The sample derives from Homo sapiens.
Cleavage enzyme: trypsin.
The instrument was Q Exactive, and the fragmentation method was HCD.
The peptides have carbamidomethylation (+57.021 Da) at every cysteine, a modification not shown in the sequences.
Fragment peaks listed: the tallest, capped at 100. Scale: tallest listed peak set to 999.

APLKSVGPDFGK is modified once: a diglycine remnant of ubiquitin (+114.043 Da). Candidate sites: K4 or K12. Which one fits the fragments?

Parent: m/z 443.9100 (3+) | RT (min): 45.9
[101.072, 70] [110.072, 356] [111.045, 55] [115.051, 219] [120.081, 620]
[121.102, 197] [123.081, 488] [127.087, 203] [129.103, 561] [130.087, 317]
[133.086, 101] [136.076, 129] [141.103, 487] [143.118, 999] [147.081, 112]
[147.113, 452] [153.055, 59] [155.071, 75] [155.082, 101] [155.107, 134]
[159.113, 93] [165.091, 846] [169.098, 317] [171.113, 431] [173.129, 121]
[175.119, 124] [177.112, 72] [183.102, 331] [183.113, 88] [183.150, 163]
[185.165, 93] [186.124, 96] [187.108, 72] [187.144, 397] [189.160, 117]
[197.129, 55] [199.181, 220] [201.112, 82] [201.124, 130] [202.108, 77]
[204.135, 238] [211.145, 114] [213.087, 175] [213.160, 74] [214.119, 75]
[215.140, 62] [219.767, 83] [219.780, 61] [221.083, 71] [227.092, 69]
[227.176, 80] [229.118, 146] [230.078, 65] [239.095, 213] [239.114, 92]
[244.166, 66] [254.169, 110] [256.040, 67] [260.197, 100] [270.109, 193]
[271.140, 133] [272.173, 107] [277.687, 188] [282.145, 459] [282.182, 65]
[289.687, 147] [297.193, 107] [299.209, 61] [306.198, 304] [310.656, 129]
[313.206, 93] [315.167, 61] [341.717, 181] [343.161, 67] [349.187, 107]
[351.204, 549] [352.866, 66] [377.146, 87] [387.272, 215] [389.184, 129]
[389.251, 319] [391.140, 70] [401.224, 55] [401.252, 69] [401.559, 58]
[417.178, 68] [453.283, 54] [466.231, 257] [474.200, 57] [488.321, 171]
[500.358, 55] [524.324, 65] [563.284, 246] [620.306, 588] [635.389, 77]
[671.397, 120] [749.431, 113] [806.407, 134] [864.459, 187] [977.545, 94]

The ions y5^2 at 282.145, y3 at 351.204 and y6 at 620.306 fit K4 and not K12. K4 is the site: APLK[+114.0429]SVGPDFGK.

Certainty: 99%
Fragment annotation: F immonium (120.081), y1-H2O (129.103), y1-NH3 (130.087), a2 (141.103), y1 (147.113), b2 (169.098), y2-H2O (186.124), y2-NH3 (187.108), y2 (204.135), int GPD (270.109), y5^2 (282.145), b3 (282.182), y6^2 (310.656), y3 (351.204), int GPDF (417.178), int PLK[+114.0429] (453.283), y4 (466.231), b4 (524.324), y5 (563.284), y6 (620.306), b7-H2O (749.431), y8 (806.407)